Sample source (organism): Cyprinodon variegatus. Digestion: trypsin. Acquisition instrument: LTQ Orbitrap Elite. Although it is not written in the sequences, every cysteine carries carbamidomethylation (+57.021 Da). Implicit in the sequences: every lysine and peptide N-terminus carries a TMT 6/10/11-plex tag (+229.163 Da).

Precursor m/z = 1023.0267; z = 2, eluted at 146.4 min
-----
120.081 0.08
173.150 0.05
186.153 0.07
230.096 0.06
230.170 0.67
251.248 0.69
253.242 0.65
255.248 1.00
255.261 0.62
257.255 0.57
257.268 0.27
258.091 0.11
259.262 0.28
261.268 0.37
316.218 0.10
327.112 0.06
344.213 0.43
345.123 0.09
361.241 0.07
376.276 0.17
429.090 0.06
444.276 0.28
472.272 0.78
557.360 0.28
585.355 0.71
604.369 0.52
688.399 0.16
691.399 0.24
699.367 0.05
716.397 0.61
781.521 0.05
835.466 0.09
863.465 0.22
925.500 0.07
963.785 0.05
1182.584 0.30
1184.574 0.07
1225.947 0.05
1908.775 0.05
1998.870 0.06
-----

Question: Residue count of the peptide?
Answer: 13 residues long.

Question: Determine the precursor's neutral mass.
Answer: Neutral mass: 2044.039 Da; formula: (m/z − 1.00728) × 2.

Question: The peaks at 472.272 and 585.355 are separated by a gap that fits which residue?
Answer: They sit 113.083 apart, and that matches leucine or isoleucine (L/I) (residue mass 113.084).

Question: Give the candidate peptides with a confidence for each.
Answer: NQLMFPCSFSPMK
Match confidence: near certain

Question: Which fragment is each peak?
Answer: imm F (120.081) | internal PC-CO (230.096) | tag ion (230.170) | internal PC (258.091) | a1+ (316.218) | internal PCS-H2O (327.112) | b1+ (344.213) | internal PCS (345.123) | y1+ (376.276) | a2+ (444.276) | b2+ (472.272) | a3+ (557.360) | b3+ (585.355) | y3+ (604.369) | a4+ (688.399) | y4+ (691.399) | b4-NH3+ (699.367) | b4+ (716.397) | a5+ (835.466) | b5+ (863.465) | y6+ (925.500) | y8+ (1182.584)

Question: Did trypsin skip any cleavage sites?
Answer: No, none.